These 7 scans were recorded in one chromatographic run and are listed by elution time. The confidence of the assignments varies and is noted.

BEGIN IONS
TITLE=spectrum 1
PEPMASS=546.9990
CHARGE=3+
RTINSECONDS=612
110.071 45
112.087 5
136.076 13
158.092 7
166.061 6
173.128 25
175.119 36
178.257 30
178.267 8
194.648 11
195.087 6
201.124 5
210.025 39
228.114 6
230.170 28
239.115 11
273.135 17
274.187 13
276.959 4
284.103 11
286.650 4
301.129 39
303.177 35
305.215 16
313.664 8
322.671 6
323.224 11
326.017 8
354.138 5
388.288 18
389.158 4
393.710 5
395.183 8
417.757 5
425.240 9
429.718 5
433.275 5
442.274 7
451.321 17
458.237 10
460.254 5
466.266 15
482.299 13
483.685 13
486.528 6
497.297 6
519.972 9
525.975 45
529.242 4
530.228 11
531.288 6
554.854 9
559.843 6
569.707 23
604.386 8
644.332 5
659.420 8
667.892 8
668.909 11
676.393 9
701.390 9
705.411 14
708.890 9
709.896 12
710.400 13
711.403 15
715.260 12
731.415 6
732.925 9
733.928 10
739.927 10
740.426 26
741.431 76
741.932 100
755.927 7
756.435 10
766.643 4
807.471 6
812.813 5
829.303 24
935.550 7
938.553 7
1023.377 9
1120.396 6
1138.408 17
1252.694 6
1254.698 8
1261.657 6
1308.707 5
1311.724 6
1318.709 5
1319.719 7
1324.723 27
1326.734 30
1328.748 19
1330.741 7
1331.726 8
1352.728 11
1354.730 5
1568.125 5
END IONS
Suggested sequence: K[+304.2071]QDK[+304.2071]VEQR (confidence 50%); or [+304.2071]-KQDK[+304.2071]VEQR (confidence 15%)
Peak labels, taking the likeliest candidate: 175.119 -> y1, 303.177 -> y2, 305.215 -> cleaved tag, 482.299 -> y5(2+), 668.909 -> b6(2+), 676.393 -> b3, 554.854 -> b4(2+), 604.386 -> b5(2+), 158.092 -> y1-17, 531.288 -> y4, 112.087 -> imm(R-17)

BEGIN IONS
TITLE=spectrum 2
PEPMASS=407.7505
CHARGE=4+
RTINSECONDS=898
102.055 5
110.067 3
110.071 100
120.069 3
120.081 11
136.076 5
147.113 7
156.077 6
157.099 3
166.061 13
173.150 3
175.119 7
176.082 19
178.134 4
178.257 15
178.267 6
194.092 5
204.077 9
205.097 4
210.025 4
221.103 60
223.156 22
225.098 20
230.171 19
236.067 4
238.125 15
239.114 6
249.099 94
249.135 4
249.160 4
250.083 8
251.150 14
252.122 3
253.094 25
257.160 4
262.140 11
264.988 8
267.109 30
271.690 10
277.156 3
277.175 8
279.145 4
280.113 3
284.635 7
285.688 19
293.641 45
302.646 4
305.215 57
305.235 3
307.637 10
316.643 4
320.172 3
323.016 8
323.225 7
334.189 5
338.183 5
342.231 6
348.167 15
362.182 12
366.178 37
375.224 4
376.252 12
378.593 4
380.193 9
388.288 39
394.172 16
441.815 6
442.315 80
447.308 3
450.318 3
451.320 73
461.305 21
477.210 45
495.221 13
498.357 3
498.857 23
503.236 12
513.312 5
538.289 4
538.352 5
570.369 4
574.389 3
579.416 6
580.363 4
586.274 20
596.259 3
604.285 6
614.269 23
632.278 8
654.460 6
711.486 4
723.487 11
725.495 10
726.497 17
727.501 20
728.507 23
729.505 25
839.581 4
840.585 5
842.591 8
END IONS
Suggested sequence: EHIDHIK[+304.2071]K[+304.2071] (confidence 99%)
Modifications: a TMTpro tag on K7 and a TMTpro tag on K8 | Cleavages seen: 6 of 7 | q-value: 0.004
Peak labels: 110.071 -> imm(H), 249.099 -> b2-18, 442.315 -> y2(2+), 451.320 -> y1, 305.215 -> cleaved tag, 477.210 -> b4-18, 366.178 -> int(HID), 267.109 -> b2, 498.857 -> y3(2+), 614.269 -> b5-18, 495.221 -> b4, 362.182 -> b3-18, 503.236 -> int(HIDH), 307.637 -> b5-18(2+), 380.193 -> b3, 632.278 -> b5, 239.114 -> a2, 604.285 -> a5, 102.055 -> a1, 378.593 -> y4(3+), 316.643 -> b5(2+)

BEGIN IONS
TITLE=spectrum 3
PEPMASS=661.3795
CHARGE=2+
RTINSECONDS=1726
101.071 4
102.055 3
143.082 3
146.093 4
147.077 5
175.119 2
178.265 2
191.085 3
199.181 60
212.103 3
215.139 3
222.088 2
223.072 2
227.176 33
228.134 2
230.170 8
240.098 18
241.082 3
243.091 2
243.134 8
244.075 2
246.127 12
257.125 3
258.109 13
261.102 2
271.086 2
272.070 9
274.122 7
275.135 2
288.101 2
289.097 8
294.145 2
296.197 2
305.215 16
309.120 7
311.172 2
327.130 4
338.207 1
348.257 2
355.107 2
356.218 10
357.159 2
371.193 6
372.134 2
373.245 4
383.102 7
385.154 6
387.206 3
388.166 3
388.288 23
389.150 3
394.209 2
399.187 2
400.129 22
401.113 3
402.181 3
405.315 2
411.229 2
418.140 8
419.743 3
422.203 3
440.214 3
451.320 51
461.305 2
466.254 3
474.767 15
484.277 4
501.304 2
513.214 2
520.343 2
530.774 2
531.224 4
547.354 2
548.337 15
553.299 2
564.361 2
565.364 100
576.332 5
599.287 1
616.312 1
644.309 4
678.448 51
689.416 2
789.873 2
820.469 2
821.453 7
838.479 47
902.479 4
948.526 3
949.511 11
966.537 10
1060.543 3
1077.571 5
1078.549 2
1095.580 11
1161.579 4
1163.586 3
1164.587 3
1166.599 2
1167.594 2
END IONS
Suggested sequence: IIEQC[+57.0215]LNK[+304.2071] (confidence 99%)
Modifications: carbamidomethylation on C5 and a TMTpro tag on K8 | Cleavages seen: 6 of 7 | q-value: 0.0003
Peak labels: 565.364 -> y2, 199.181 -> a2, 451.320 -> y1, 678.448 -> y3, 838.479 -> y4, 227.176 -> b2, 400.129 -> int(EQC[+57.0215]-18), 240.098 -> int(EQ-18), 305.215 -> cleaved tag, 548.337 -> y2-17, 258.109 -> int(EQ), 246.127 -> int(C[+57.0215]L-28), 949.511 -> y5-17, 1095.580 -> y6, 356.218 -> b3, 966.537 -> y5, 289.097 -> int(QC[+57.0215]), 243.134 -> int(IE), 418.140 -> int(EQC[+57.0215]), 821.453 -> y4-17, 274.122 -> int(C[+57.0215]L), 371.193 -> int(IEQ), 1077.571 -> y6-18, 484.277 -> b4, 644.309 -> b5, 531.224 -> int(IEQC[+57.0215]), 101.071 -> imm(Q), 402.181 -> int(QC[+57.0215]L), 215.139 -> int(IE-28), 419.743 -> y4(2+), 388.166 -> int(C[+57.0215]LN), 102.055 -> imm(E), 547.354 -> y2-18, 411.229 -> y4-17(2+), 820.469 -> y4-18, 1078.549 -> y6-17, 261.102 -> int(QC[+57.0215]-28), 228.134 -> int(LN), 338.207 -> b3-18, 616.312 -> a5

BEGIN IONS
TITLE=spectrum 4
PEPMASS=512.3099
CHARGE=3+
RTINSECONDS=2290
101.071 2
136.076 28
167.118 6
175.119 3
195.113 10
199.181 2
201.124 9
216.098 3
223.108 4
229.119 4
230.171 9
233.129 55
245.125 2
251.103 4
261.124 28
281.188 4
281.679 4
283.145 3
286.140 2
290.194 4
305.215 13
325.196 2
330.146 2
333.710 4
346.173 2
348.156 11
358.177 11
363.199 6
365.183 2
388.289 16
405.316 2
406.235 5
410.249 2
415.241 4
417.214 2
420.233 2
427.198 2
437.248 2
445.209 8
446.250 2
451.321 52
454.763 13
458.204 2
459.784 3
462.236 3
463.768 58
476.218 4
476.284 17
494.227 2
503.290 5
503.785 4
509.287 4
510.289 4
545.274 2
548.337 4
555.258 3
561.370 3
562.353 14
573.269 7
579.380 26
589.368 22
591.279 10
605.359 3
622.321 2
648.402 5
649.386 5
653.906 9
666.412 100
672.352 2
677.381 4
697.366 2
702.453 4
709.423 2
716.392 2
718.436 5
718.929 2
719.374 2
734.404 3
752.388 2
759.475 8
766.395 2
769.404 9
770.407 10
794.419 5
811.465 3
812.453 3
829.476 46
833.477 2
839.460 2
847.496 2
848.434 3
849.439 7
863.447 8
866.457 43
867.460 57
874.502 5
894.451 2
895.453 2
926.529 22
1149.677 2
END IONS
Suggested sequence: VEK[+304.2071]DGLILTSR (confidence 90%)
Modifications: a TMTpro tag on K3 | Cleavages seen: 8 of 10 | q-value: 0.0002
Peak labels: 589.368 -> y5, 476.284 -> y4, 305.215 -> cleaved tag, 201.124 -> a2, 653.906 -> y9(2+), 759.475 -> y7, 363.199 -> y3, 874.502 -> y8, 229.119 -> b2, 702.453 -> y6, 175.119 -> y1, 346.173 -> y3-17, 245.125 -> y2-17, 833.477 -> b5, 709.423 -> y10-18(2+)

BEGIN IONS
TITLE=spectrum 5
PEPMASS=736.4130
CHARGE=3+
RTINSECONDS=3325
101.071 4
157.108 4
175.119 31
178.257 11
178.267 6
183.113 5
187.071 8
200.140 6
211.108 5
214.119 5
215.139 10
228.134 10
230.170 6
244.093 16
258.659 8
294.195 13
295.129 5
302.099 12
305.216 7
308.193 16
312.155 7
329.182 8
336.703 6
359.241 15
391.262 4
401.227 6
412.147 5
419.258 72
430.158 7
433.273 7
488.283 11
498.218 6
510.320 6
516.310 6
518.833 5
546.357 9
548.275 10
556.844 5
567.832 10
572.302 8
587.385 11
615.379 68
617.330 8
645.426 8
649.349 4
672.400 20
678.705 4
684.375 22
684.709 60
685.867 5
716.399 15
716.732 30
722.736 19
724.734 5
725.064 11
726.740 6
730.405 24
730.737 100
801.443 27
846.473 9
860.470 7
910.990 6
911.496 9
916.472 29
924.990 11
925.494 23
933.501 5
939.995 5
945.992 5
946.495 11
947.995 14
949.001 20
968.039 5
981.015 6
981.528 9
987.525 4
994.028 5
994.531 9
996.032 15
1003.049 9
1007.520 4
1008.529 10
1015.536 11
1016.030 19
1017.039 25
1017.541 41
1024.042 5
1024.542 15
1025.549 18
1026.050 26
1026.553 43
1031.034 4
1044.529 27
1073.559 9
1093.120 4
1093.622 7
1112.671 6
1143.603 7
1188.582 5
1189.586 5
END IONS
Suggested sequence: no reliable match

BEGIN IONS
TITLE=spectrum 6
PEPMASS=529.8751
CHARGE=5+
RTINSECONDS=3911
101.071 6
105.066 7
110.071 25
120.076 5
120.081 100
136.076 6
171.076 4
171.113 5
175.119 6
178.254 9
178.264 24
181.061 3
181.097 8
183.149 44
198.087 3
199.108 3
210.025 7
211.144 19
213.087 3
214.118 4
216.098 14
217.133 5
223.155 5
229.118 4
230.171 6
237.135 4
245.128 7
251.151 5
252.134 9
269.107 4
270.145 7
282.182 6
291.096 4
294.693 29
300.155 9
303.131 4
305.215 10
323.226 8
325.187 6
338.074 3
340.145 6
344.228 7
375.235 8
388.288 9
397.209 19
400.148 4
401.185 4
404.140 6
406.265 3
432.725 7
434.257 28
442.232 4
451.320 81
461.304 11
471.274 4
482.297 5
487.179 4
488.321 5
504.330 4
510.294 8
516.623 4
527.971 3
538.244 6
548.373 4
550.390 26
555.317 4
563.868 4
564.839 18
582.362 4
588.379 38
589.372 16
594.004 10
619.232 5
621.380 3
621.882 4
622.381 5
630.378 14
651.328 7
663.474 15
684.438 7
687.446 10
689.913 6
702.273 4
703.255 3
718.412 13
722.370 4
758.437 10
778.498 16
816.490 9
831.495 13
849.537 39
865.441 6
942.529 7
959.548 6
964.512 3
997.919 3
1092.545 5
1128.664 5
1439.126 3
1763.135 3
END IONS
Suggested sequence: SQSSNDTFPTAMHIAAAVEVHK[+304.2071] (confidence 90%)
Modifications: a TMTpro tag on K22 | Cleavages seen: 10 of 21 | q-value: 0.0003
Peak labels: 120.081 -> imm(F), 451.320 -> y1, 588.379 -> y2, 294.693 -> y2(2+), 110.071 -> imm(H), 564.839 -> y8(2+), 216.098 -> b2, 687.446 -> y3, 305.215 -> cleaved tag, 252.134 -> int(PTA-18), 300.155 -> int(AVE), 816.490 -> y4, 651.328 -> int(PTAMHI), 270.145 -> int(PTA), 344.228 -> y3(2+), 538.244 -> int(PTAMH), 101.071 -> imm(Q), 689.913 -> y10(2+), 340.145 -> int(AMH), 404.140 -> int(SSND), 1128.664 -> y8, 622.381 -> y9(2+)+2i, 619.232 -> b6, 214.118 -> int(AAA), 303.131 -> b3, 487.179 -> b5-17, 702.273 -> b7-18, 401.185 -> int(PTAM), 621.882 -> y9(2+)+i, 621.380 -> y9(2+), 703.255 -> b7-17, 198.087 -> b2-18

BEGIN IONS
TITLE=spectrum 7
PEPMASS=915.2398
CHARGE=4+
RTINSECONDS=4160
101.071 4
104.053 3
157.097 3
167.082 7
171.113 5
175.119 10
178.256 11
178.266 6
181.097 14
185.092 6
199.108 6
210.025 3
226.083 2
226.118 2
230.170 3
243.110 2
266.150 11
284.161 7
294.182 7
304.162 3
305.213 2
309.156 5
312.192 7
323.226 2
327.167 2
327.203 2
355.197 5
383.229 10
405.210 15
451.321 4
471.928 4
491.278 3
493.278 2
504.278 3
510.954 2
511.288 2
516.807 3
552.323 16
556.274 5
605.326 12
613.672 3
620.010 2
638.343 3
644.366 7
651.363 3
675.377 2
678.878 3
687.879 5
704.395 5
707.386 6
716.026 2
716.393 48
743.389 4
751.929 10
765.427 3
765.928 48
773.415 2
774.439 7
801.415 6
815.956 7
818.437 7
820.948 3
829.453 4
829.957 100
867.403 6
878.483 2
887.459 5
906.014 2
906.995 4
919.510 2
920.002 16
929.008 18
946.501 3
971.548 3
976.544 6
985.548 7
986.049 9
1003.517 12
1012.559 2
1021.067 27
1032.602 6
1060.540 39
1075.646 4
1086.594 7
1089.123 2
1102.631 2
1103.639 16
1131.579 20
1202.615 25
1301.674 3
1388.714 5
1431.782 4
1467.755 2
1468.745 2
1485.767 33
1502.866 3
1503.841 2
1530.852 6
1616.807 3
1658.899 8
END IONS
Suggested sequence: [+304.2071]-ERESILAPSSGVQPTLAMPSVAAGGQNVTVTER at M+1 (confidence 99%)
Modifications: a TMTpro tag on the N-terminus | Cleavages seen: 27 of 32 | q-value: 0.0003
Peak labels: 829.957 -> b13(2+), 716.393 -> b11(2+), 765.928 -> b12(2+), 1060.540 -> y10, 1485.767 -> y15, 1021.067 -> b17(2+), 1202.615 -> y12, 1131.579 -> y11, 929.008 -> b15(2+), 552.323 -> b7(2+), 920.002 -> b15-18(2+), 1103.639 -> b7, 405.210 -> y3, 181.097 -> int(PT-18), 605.326 -> y5, 1003.517 -> y9, 266.150 -> int(PSV-18), 383.229 -> int(PTLA), 175.119 -> y1, 986.049 -> b16(2+)+i, 1658.899 -> b13, 294.182 -> int(PTL-18), 1086.594 -> b18(2+), 312.192 -> int(PTL), 167.082 -> int(PS-18), 284.161 -> int(PSV), 644.366 -> b9(2+), 818.437 -> y7, 985.548 -> b16(2+), 1530.852 -> b12, 185.092 -> int(PS), 199.108 -> int(PT), 707.386 -> b11-18(2+), 1032.602 -> b6, 976.544 -> b16-18(2+), 801.415 -> y7-17, 687.879 -> b10(2+), 171.113 -> int(VA), 556.274 -> int(PSSGVQ), 355.197 -> int(PSVA), 309.156 -> int(QPT-18), 1388.714 -> y14, 704.395 -> y6, 1075.646 -> a7, 101.071 -> imm(Q), 743.389 -> y15(2+), 1431.782 -> b11, 1616.807 -> y16, 104.053 -> imm(M), 504.278 -> y4, 157.097 -> int(GV), 946.501 -> y8, 678.878 -> b10-18(2+), 516.807 -> b6(2+), 820.948 -> b13-18(2+), 304.162 -> y2, 1301.674 -> y13, 919.510 -> b5, 1468.745 -> y15-17, 878.483 -> b14(2+), 305.213 -> cleaved tag, 1012.559 -> b17-17(2+), 327.167 -> int(QPT), 1467.755 -> y15-18, 226.118 -> int(QP), 243.110 -> int(QN)

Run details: The specimen is from Mus musculus. The sample was digested using trypsin. The fragmentation method was HCD, and the measurements were made on Orbitrap Fusion Lumos.